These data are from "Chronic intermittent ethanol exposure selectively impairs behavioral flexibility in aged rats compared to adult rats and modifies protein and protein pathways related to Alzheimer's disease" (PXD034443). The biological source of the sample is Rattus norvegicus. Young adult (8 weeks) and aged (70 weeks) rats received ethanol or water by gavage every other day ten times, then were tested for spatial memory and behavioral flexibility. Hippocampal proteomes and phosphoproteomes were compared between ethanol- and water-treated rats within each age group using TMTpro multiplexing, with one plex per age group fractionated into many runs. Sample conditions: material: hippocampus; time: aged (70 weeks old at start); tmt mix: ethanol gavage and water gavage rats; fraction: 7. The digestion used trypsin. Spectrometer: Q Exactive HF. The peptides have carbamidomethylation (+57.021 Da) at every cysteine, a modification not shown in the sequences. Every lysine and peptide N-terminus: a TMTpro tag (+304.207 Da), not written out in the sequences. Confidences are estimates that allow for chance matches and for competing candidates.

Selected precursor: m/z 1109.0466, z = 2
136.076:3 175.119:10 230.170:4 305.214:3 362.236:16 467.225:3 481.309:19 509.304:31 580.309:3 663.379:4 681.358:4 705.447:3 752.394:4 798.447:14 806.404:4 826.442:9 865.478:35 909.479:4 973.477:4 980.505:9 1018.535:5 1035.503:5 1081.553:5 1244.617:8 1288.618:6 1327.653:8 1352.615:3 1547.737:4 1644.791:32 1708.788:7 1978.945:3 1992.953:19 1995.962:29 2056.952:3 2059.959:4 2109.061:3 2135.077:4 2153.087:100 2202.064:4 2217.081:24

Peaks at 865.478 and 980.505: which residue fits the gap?
Spacing 115.027 -> aspartate (D), residue mass 115.027.

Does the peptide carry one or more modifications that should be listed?
Reportable modification: yes; oxidation on M6.

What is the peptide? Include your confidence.
GFPGYM(ox)YTDLATIYER, 99%

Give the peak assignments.
175.12 = y1 | 467.23 = y3 | 580.31 = y4 | 681.36 = y5 | 752.39 = y6 | 865.48 = y7 | 980.51 = y8 | 1081.55 = y9 | 1244.62 = y10 | 1708.79 = y14 | 362.24 = b1 | 509.30 = b2 | 663.38 = b4 | 826.44 = b5 | 973.48 = b6 | 1352.62 = b9 | 1327.65 = y11-CH4SO | 1547.74 = y13-CH4SO | 1644.79 = y14-CH4SO | 909.48 = b6-CH4SO | 1288.62 = b9-CH4SO | 481.31 = a2 | 798.45 = a5 | 2217.08 = prec | 136.08 = imm Y | 305.21 = intact tag

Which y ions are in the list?
y1, y3, y4, y5, y6, y7, y8, y9, y10 and y14.

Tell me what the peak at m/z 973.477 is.
The peak at m/z 973.477 is b6: the first 6 residues (GFPGYM), charge 1+.